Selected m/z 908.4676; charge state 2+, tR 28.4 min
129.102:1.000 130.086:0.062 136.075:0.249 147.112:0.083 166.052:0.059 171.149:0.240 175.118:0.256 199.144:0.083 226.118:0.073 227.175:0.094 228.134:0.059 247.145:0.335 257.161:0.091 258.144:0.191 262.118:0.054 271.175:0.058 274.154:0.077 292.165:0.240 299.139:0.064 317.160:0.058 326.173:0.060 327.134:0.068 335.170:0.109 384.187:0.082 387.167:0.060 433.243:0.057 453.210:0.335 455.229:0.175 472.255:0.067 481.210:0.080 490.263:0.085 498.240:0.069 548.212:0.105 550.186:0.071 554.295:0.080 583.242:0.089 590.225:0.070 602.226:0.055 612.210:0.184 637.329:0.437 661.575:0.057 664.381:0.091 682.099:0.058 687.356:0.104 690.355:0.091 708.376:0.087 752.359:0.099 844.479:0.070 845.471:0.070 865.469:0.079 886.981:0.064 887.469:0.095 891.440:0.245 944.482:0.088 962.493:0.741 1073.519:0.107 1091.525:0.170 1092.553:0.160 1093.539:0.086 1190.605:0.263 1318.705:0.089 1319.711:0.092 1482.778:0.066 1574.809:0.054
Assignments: y1 147.112 | y4 433.243 | y5 490.263 | y6 637.329 | y7 752.359 | y9 962.493 | y10 1091.525 | y11 1190.605 | y12 1318.705 | b2 335.170 | b3 498.240 | y1-H2O 129.102 | y1-NH3 130.086 | y2-H2O 257.161 | y2-NH3 258.144 | y5-H2O 472.255 | y9-H2O 944.482 | y10-H2O 1073.519 | b2-H2O 317.160 | b3-NH3 481.210 | b5-NH3 708.376 | internal FGG 262.118 | internal VEP 326.173 | internal YYK 455.229 | internal YYKV 554.295 | Y immonium 136.075 | y12 isotope 1319.711
Hits:
1) [Carbamyl]-KYYKVEPLDFGGTQK	confident
PTMs: carbamylation on the N-terminus; Chemical formula: C84H126N20O25; Matched intensity: 53%; Bonds covered: 10 of 14; Taxon: Homo sapiens; Measured neutral mass: 1814.921 Da; Residues whose order the peaks leave open: K1-Y2, P7-L8, G12-Q14

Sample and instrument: The sample was obtained from Homo sapiens. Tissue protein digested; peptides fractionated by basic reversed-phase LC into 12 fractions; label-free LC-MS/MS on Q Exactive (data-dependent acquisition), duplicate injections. Sample details: material: lung tissue; clinical group: adjacent non-tumor lung; method: label-free LC-MS/MS, Q Exactive, basic reversed-phase fractionation; fraction: bRPLC fraction 10. The enzyme used for digestion was trypsin. Tandem mass spectra were obtained by HCD.